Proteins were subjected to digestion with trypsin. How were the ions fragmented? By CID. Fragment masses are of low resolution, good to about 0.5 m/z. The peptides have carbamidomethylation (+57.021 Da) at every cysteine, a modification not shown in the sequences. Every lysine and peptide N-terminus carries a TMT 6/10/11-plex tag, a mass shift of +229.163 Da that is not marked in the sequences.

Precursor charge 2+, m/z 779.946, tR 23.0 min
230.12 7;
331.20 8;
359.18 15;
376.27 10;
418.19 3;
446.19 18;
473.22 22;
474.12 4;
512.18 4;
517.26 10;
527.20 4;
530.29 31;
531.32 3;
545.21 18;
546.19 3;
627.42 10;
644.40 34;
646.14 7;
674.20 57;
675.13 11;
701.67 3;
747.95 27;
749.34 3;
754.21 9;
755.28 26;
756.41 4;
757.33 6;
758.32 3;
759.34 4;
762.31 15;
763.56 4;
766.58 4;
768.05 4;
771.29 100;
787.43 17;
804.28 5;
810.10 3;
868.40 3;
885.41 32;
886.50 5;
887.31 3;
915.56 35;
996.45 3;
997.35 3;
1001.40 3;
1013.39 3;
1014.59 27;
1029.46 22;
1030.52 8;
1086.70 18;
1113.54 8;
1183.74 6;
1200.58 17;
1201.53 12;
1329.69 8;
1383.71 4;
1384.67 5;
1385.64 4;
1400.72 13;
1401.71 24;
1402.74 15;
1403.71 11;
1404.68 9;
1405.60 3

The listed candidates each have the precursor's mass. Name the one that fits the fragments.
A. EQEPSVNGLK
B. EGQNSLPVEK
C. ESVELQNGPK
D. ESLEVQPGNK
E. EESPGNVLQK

Option C: ESVELQNGPK.

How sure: very high, 99%
Peak labels:
ion	m/z
y1	376.27
y2	473.22
y3	530.29
y4	644.40
y6	885.41
y7	1014.59
y8	1113.54
y9	1200.58
b1	359.18
b2	446.19
b3	545.21
b4	674.20
b5	787.43
b6	915.56
b7	1029.46
b8	1086.70
y3-H2O	512.18
y4-NH3	627.42
y5-NH3	755.28
y6-NH3	868.40
y7-H2O	996.45
y7-NH3	997.35
b3-H2O	527.20
a1	331.20
a2	418.19
a3	517.26
a5	759.34
precursor-H2O++	771.29
y2 isotope	474.12
y3 isotope	531.32
b3 isotope	546.19
b4 isotope	675.13
y5-NH3 isotope	756.41
y6 isotope	886.50
b7 isotope	1030.52
y9 isotope	1201.53